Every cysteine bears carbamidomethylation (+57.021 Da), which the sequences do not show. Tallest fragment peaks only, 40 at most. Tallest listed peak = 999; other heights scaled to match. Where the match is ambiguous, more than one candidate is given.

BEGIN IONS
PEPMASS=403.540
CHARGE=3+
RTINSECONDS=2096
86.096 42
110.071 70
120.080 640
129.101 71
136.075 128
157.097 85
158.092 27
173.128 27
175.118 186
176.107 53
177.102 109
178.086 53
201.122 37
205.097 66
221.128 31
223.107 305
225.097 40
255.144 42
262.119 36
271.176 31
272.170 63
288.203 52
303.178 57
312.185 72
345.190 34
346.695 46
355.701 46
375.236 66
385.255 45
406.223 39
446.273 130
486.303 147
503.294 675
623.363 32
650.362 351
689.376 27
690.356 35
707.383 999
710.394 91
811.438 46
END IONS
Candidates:
1. SYFTSHTLPR: 99%
Elemental formula: C55H81N15O16; Calculated mass: 1207.5986 Da; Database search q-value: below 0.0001; Protein's organism: Toxoplasma gondii; Precursor neutral mass: 1207.598 Da; Residues whose order the peaks leave open: S1-F3
Ion assignments:
m/z 175.118: y1
m/z 272.170: y2
m/z 385.255: y3
m/z 486.303: y4
m/z 623.363: y5
m/z 312.185: y5^2+
m/z 710.394: y6
m/z 355.701: y6^2+
m/z 811.438: y7
m/z 406.223: y7^2+
m/z 158.092: y1-17
m/z 255.144: y2-17
m/z 303.178: y5-18^2+
m/z 346.695: y6-18^2+
m/z 223.107: a2
m/z 225.097: internal SH
m/z 86.096: imm. L/I
m/z 110.071: imm. H
m/z 120.080: imm. F
m/z 136.075: imm. Y
Looks chimeric with: VGFGASIR [z=2] - b2 157.097, y2 288.203, y3 375.236, y4 446.273, y5 503.294, y6 650.362, y7 707.383

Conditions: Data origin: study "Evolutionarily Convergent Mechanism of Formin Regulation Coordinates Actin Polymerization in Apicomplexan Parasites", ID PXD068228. Source organism: Toxoplasma gondii ME49. The digestion used trypsin. Tandem mass spectra were obtained on Orbitrap Eclipse.